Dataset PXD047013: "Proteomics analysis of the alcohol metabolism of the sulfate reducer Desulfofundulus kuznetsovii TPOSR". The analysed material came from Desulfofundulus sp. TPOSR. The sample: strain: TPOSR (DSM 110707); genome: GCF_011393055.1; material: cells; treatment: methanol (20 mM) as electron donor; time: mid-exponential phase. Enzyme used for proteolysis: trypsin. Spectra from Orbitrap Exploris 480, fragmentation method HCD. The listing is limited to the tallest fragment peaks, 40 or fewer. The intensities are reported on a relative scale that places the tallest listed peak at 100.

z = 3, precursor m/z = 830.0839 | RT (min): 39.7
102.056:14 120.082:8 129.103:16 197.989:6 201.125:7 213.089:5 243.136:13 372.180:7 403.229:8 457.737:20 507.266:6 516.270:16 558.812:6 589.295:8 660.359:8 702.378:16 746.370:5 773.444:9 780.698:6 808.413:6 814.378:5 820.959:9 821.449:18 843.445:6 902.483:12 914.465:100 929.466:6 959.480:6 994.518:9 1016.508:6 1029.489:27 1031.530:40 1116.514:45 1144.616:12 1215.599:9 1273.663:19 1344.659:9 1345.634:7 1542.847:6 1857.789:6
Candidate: STEKTILEELEVSDPDLADEVR (99%)
Mods: none
Elemental formula: C105H174N26O43
Monoisotopic mass: 2487.2228 Da
From protein: Flagellar motor switch protein FliG (fliG, A0A6N7INC1)
Position in protein: 209-230
Neutral mass: 2487.230 Da
Order not fixed by the main ion series: S1-I6, P15-D16, A18-D19, E20-R22
Identified fragments: 102.056 immonium E; 213.089 internal DP; 243.136 internal LE; 372.180 internal LEE; 403.229 y3; 457.737 y8 2+; 507.266 b9-H2O 2+; 516.270 b9 2+; 589.295 y5; 660.359 b6; 702.378 y6; 773.444 b7; 902.483 b8; 914.465 y8; 1029.489 y9; 1031.530 b9; 1116.514 y10; 1144.616 b10; 1215.599 y11; 1273.663 b11